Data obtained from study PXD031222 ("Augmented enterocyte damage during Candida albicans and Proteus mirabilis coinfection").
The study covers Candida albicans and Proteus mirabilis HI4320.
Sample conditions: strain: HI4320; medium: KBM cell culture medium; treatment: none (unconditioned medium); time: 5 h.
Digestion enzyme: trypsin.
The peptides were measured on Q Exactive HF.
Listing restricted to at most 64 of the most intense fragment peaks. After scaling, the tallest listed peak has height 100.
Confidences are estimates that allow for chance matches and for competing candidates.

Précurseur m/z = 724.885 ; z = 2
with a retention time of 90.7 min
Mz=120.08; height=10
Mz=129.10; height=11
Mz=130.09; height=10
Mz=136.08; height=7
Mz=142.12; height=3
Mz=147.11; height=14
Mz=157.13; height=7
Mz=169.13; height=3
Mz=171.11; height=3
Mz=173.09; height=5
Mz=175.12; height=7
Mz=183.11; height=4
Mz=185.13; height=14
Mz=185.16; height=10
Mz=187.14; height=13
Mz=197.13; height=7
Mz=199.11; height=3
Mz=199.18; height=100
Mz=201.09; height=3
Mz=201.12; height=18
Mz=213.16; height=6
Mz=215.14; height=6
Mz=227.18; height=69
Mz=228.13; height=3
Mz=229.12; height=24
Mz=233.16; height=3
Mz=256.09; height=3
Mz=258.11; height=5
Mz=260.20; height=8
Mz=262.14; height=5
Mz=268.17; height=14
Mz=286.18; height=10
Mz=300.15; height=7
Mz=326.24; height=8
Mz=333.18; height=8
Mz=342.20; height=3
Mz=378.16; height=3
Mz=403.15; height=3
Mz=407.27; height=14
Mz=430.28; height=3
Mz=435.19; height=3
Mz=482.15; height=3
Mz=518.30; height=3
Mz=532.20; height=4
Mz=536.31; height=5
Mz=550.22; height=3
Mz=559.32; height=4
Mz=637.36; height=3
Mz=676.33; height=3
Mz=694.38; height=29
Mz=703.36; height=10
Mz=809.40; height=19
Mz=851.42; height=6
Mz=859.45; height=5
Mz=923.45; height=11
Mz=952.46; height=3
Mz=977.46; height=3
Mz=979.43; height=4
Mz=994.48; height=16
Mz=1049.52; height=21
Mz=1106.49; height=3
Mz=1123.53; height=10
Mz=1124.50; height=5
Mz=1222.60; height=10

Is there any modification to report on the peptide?
Yes, it bears deamidation on N7.

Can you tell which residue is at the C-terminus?
K = lysine.

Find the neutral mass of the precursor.
1447.755 Da, obtained as 2 × (m/z − 1.00728).

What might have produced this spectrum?
IIVEANN(deam)GTEFLK
Conf.: 99%
Other candidates: none

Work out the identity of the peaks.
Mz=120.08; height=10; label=imm(F)
Mz=129.10; height=11; label=y1-H2O+
Mz=130.09; height=10; label=y1-NH3+
Mz=136.08; height=7; label=none
Mz=142.12; height=3; label=none
Mz=147.11; height=14; label=y1+
Mz=157.13; height=7; label=none
Mz=169.13; height=3; label=none
Mz=171.11; height=3; label=none
Mz=173.09; height=5; label=internal EA-CO
Mz=175.12; height=7; label=none
Mz=183.11; height=4; label=none
Mz=185.13; height=14; label=none
Mz=185.16; height=10; label=internal IV-CO
Mz=187.14; height=13; label=none
Mz=197.13; height=7; label=none
Mz=199.11; height=3; label=none
Mz=199.18; height=100; label=a2+
Mz=201.09; height=3; label=internal EA
Mz=201.12; height=18; label=internal VE-CO
Mz=213.16; height=6; label=internal IV
Mz=215.14; height=6; label=none
Mz=227.18; height=69; label=b2+
Mz=228.13; height=3; label=none
Mz=229.12; height=24; label=internal VE
Mz=233.16; height=3; label=none
Mz=256.09; height=3; label=none
Mz=258.11; height=5; label=none
Mz=260.20; height=8; label=y2+
Mz=262.14; height=5; label=none
Mz=268.17; height=14; label=none
Mz=286.18; height=10; label=none
Mz=300.15; height=7; label=internal VEA
Mz=326.24; height=8; label=b3+
Mz=333.18; height=8; label=none
Mz=342.20; height=3; label=internal IVE
Mz=378.16; height=3; label=internal TEF
Mz=403.15; height=3; label=internal N(deam)GTE
Mz=407.27; height=14; label=y3+
Mz=430.28; height=3; label=none
Mz=435.19; height=3; label=internal GTEF
Mz=482.15; height=3; label=none
Mz=518.30; height=3; label=y4-H2O+
Mz=532.20; height=4; label=none
Mz=536.31; height=5; label=y4+
Mz=550.22; height=3; label=none
Mz=559.32; height=4; label=none
Mz=637.36; height=3; label=y5+
Mz=676.33; height=3; label=none
Mz=694.38; height=29; label=y6+
Mz=703.36; height=10; label=none
Mz=809.40; height=19; label=y7+
Mz=851.42; height=6; label=none
Mz=859.45; height=5; label=none
Mz=923.45; height=11; label=y8+
Mz=952.46; height=3; label=none
Mz=977.46; height=3; label=y9-NH3+
Mz=979.43; height=4; label=none
Mz=994.48; height=16; label=y9+
Mz=1049.52; height=21; label=none
Mz=1106.49; height=3; label=none
Mz=1123.53; height=10; label=y10+
Mz=1124.50; height=5; label=none
Mz=1222.60; height=10; label=y11+

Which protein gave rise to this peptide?
Lipoprotein (PMIP18, B1VJ51, Proteus mirabilis), residues 84 to 96.